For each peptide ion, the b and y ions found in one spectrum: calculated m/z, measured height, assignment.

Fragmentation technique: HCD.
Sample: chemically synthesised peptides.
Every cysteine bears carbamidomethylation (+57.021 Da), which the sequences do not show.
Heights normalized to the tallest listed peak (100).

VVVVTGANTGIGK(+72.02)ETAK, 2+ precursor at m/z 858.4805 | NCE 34
147.113	7	y1
199.144	100	b2
218.150	7	y2
298.213	58	b3
319.198	8	y3
397.281	7	b4
448.240	11	y4
648.356	9	y5
705.378	40	y6
818.462	11	y7
841.478	2	b9
875.483	25	y8
976.531	18	y9
1090.574	22	y10
1161.611	11	y11
1218.632	49	y12
1319.680	53	y13
1418.749	21	y14
1517.817	7	y15

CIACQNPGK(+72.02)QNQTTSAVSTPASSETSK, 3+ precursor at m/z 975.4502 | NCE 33
234.145	5	y2
335.193	12	y3
464.235	7	y4
551.267	9	y5
638.299	18	y6
709.336	9	y7
727.354	5	y15(2+)
747.291	9	b6
806.389	100	y8
907.437	28	y9
994.469	73	y10
1089.530	9	y21(2+)
1093.537	36	y11
1164.574	17	y12
1251.606	23	y13
1343.583	7	b11
1352.654	9	y14
1453.702	17	y15

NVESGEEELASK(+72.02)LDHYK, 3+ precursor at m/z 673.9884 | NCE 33
147.113	22	y1
214.119	43	b2
310.176	18	y2
343.161	12	b3
447.235	31	y3
481.751	4	y7(2+)
517.269	6	y8(2+)
562.262	24	y4
573.811	5	y9(2+)
638.333	4	y10(2+)
675.346	25	y5
702.854	8	y11(2+)
767.375	4	y12(2+)
795.886	9	y13(2+)
839.402	17	y14(2+)
874.342	4	b8
875.462	19	y6
903.923	16	y15(2+)
962.494	73	y7
1033.531	100	y8
1146.615	45	y9
1275.658	23	y10
1404.701	17	y11
1590.765	2	y13

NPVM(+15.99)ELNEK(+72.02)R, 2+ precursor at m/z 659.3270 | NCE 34
175.119	31	y1
212.103	24	b2
311.171	37	b3
375.235	30	y2
458.207	6	b4
504.245	4	y7(2+)
504.278	13	y3
587.249	3	b5
602.306	28	y9(2+)
618.321	52	y4
700.333	3	b6
731.405	48	y5
860.447	74	y6
1007.483	100	y7
1106.551	28	y8
1203.604	2	y9

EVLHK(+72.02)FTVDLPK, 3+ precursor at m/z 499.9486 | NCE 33
147.113	12	y1
229.118	4	b2
240.134	4	b4(2+)
244.166	100	y2
286.176	2	y5(2+)
336.700	1	y6(2+)
340.192	1	b5(2+)
357.250	20	y3
464.250	1	b7(2+)
472.277	33	y4
510.292	1	y8(2+)
571.345	24	y5
578.822	9	y9(2+)
635.364	3	y10(2+)
672.393	20	y6
679.377	2	b5
819.461	7	y7
826.446	1	b6
927.493	1	b7
1019.577	8	y8
1026.562	1	b8

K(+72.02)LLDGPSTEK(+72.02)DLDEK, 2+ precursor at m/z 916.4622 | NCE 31
147.113	49	y1
276.155	39	y2
314.207	100	b2
391.182	10	y3
427.292	44	b3
504.266	16	y4
542.318	33	b4
599.340	10	b5
619.293	17	y5
664.833	3	b11(2+)
783.425	1	b7
819.409	17	y6
884.472	11	b8
948.452	7	y7
1233.584	2	y10
1290.606	7	y11
1405.633	3	y12

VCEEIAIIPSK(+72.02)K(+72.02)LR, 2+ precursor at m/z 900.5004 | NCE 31
175.119	17	y1
288.203	1	y2
488.319	1	y3
493.306	1	y7(2+)
585.366	1	y9(2+)
656.844	1	b11(2+)
688.435	1	y4
775.467	3	y5
872.520	100	y6
985.604	31	y7
1025.534	1	b9
1098.688	4	y8
1169.725	1	y9

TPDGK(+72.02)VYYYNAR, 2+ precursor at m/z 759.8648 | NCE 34
175.119	16	y1
199.108	11	b2
246.156	4	y2
314.135	9	b3
360.199	7	y3
371.156	6	b4
523.262	18	y4
571.272	14	b5
670.341	4	b6
686.326	33	y5
709.341	13	y11(2+)
833.404	1	b7
849.389	100	y6
948.457	74	y7
996.467	1	b8
1148.573	16	y8
1205.595	40	y9
1320.622	41	y10
1417.675	3	y11

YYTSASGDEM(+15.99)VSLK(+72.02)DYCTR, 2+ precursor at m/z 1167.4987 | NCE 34
175.119	75	y1
276.167	37	y2
327.134	100	b2
428.182	51	b3